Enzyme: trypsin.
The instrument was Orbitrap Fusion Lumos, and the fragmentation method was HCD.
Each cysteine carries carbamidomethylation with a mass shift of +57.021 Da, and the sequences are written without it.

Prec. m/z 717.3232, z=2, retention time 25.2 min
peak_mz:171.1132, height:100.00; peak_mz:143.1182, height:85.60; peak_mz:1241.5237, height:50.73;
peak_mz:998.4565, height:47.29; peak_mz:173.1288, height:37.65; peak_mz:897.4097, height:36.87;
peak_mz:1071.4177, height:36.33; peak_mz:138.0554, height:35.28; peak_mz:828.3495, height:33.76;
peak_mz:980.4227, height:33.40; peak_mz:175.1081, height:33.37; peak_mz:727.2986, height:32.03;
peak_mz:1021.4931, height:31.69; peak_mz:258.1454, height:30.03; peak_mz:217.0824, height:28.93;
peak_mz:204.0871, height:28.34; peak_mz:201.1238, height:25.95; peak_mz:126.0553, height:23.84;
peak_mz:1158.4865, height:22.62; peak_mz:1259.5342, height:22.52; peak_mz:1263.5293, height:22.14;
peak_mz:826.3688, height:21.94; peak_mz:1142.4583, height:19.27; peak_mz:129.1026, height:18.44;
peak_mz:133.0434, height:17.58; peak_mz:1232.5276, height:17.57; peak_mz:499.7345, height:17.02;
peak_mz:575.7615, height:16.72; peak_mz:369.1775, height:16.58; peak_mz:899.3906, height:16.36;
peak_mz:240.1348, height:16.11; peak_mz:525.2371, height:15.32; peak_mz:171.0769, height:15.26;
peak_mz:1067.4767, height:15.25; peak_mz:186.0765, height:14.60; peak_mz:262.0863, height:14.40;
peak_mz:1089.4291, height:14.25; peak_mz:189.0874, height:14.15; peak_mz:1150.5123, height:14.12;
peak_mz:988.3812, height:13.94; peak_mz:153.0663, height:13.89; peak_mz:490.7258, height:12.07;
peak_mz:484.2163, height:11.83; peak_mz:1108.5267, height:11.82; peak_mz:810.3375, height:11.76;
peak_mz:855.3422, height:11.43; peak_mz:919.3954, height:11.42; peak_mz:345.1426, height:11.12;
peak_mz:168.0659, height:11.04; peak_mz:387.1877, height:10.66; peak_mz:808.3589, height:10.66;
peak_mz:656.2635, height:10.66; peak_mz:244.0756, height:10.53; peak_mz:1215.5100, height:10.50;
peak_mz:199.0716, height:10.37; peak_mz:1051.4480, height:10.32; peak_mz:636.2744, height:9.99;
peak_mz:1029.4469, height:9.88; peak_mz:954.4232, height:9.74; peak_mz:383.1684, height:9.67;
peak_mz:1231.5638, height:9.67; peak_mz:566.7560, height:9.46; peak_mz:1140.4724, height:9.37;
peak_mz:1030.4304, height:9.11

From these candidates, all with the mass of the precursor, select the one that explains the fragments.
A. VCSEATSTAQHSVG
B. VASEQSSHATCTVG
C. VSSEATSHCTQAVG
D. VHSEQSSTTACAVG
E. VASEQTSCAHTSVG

Answer B: VASEQSSHATCTVG. Matched b and y fragment ions: 2 for A, 12 for B, 2 for C, 2 for D and 7 for E.

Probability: 99%
Fragment matches: 133.0434 = Imm-C(cam) | 143.1182 = a2 | 171.1132 = b2 | 173.1288 = internal TV-28 | 175.1081 = y2 | 189.0874 = internal SE-28 | 199.0716 = internal SE-18 | 201.1238 = internal TV | 217.0824 = internal SE | 240.1348 = b3-18 | 244.0756 = internal TC-18 | 258.1454 = b3 | 262.0863 = internal TC | 345.1426 = internal SEQ | 369.1775 = b4-18 | 383.1684 = internal SSHA | 387.1877 = b4 | 490.7258 = b10-18^2 | 499.7345 = b10^2 | 808.3589 = b8-18 | 826.3688 = b8 | 897.4097 = b9 | 919.3954 = y9 | 998.4565 = b10 | 1029.4469 = y10-18 | 1030.4304 = y10-17 | 1140.4724 = b11-18 | 1158.4865 = b11 | 1241.5237 = b12-18 | 1259.5342 = b12 | 1263.5293 = y12